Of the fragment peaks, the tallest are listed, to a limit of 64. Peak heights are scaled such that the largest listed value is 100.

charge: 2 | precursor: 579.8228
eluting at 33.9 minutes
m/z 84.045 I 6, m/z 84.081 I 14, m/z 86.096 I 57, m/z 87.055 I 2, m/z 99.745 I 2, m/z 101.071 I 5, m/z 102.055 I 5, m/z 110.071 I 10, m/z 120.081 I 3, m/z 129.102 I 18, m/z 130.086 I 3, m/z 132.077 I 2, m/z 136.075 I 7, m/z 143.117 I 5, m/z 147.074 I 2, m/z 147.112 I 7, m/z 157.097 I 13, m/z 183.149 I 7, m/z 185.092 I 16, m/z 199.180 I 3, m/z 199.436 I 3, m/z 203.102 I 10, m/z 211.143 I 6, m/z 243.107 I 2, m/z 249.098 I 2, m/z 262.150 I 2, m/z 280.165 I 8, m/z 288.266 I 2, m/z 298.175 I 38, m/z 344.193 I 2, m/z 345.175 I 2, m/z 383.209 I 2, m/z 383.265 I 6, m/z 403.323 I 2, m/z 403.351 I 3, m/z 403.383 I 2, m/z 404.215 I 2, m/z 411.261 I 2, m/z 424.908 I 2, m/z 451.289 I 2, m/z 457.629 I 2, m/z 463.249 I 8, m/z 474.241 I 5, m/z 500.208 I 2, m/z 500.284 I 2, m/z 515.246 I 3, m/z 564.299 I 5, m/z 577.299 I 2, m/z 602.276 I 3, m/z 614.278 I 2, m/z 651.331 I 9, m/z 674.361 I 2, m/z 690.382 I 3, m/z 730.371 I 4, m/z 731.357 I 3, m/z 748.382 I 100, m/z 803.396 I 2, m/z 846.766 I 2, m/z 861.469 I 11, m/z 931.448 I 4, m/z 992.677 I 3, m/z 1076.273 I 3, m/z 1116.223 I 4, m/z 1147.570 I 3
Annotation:
84.045 imm(Q-NH3)
84.081 imm(K-NH3)
86.096 imm(L/I)
101.071 imm(Q)
129.102 y1-H2O
130.086 y1-NH3
147.112 y1
157.097 a2
183.149 int PL-CO
185.092 b2
203.102 int TT
211.143 int PL
280.165 b3-H2O
298.175 b3
344.193 y3-H2O
345.175 y3-NH3
383.265 a4
411.261 b4
463.249 y4
515.246 int PSTTQ
564.299 y5
602.276 int PSTTQS
651.331 y6
730.371 y7-H2O
731.357 y7-NH3
748.382 y7
861.469 y8
Proposed sequence: SPLLPSTTQSK
Match confidence: very strong
PTMs: none
Chemical formula: C50H87N13O18
Error: +1.6 ppm
Explained intensity: 77%
Source protein: Dynactin subunit 1 (A0A3Q0KPL2)
Protein positions: 1255-1265
Species: Schistosoma mansoni
Residues whose order the peaks leave open: S1-P2, T8-S10

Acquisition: The sample material stems from Schistosoma mansoni. Sample details: material: esophageal fragment of adult worm; time: adult, 45 days after mouse infection. Digestion enzyme: trypsin. The instrument used was Q Exactive HF.